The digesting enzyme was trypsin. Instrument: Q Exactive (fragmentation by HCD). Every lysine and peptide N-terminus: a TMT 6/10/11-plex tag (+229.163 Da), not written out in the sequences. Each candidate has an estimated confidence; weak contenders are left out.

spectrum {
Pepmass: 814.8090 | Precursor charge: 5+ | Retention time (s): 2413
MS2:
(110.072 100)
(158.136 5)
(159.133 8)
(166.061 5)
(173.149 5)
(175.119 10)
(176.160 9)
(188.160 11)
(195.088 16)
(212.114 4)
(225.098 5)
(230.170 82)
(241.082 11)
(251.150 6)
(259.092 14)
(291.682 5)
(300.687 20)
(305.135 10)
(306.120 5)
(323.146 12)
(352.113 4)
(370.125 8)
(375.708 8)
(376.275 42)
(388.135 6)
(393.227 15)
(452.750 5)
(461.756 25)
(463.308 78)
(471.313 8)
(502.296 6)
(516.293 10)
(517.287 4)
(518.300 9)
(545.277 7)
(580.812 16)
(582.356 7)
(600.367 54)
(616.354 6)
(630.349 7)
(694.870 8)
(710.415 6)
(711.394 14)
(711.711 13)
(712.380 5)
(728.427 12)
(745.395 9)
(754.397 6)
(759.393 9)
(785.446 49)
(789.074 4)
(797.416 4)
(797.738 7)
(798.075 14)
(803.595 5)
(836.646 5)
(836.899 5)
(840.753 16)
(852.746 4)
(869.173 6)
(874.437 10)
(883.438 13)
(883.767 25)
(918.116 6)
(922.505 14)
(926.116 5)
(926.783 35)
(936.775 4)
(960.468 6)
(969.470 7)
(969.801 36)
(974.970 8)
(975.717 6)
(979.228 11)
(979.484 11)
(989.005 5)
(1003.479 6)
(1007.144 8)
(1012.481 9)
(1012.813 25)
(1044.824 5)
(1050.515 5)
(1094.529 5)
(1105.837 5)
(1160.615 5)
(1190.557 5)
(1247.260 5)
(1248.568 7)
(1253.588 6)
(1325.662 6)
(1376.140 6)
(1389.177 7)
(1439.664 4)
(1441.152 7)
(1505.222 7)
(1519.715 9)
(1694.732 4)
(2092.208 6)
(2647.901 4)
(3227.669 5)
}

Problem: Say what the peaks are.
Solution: H immonium = 110.072, internal-HG = 195.088, internal-HS = 225.098, tag ion = 230.170, internal-EE-H2O = 241.082, internal-IH = 251.150, internal-EE = 259.092, y_3-H2O++ = 291.682, y_3++ = 300.687, internal-HGQ = 323.146, internal-EEE-H2O = 370.125, y_1+ = 376.275, internal-EEE = 388.135, y_5++ = 393.227, y_6-H2O++ = 452.750, y_6++ = 461.756, y_2+ = 463.308, b_5++ = 516.293, a_3+ = 517.287, y_7++ = 518.300, b_3+ = 545.277, y_3-H2O+ = 582.356, y_3+ = 600.367, internal-EEK = 616.354, y_4-H2O+ = 710.415, y_4+ = 728.427, internal-EEKE = 745.395, b_13+++ = 754.397, y_5+ = 785.446, b_14+++ = 797.416, b_16+++ = 883.438, b_16+++ isotope = 883.767, y_6+ = 922.505, b_18+++ = 969.470, b_19+++ = 1012.481, b_19+++ isotope = 1012.813, b_17++ = 1389.177

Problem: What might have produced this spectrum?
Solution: GEEKEQVEEKEEEEEEEEEIHGQHSK
Certainty: very high, 99%
Could also be: none

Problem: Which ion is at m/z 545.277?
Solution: m/z 545.277 is identified as b_3+, representing the first 3 residues (GEE), charge 1+.

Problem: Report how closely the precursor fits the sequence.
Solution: The calculated value is m/z 814.8085, and the resulting error is +0.7 ppm.

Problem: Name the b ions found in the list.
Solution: b3, b5, b13, b14, b16, b17, b18 and b19.